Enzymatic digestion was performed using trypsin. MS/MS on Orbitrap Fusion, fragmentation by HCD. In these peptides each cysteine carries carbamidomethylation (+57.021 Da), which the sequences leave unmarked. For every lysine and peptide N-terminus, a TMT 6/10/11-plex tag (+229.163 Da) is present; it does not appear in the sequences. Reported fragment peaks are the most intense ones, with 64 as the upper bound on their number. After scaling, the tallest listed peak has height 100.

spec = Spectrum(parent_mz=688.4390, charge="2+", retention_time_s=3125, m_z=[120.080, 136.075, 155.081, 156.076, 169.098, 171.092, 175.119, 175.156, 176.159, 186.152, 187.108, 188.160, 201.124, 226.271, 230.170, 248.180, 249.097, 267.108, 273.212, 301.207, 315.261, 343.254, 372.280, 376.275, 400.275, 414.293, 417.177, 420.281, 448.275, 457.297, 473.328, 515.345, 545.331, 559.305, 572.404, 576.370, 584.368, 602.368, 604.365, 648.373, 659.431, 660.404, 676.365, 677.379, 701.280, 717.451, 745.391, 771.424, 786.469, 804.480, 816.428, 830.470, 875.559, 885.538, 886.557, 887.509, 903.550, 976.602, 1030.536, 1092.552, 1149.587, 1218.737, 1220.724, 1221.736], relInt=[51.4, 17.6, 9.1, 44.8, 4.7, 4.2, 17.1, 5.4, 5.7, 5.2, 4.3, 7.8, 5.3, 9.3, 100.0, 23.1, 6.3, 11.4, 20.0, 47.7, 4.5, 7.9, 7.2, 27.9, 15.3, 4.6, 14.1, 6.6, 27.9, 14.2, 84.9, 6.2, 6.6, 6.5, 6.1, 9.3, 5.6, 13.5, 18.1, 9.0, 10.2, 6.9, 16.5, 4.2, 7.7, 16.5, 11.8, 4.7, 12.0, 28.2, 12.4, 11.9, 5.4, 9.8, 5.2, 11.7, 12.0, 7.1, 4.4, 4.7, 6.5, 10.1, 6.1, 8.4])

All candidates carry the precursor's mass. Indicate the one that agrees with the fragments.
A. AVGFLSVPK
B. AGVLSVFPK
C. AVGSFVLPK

A, peptide AVGFLSVPK.

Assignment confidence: 99%
Explained peaks:
* 120.080 = imm. F
* 169.098 = internal SV-H2O
* 187.108 = internal SV
* 201.124 = internal LS
* 230.170 = intact tag
* 273.212 = a1
* 301.207 = b1
* 372.280 = a2
* 376.275 = y1
* 400.275 = b2
* 457.297 = b3
* 473.328 = y2
* 576.370 = a4
* 604.365 = b4
* 659.431 = y4
* 717.451 = b5
* 786.469 = b6-H2O
* 804.480 = b6
* 875.559 = a7
* 885.538 = b7-H2O
* 903.550 = b7
* 976.602 = y7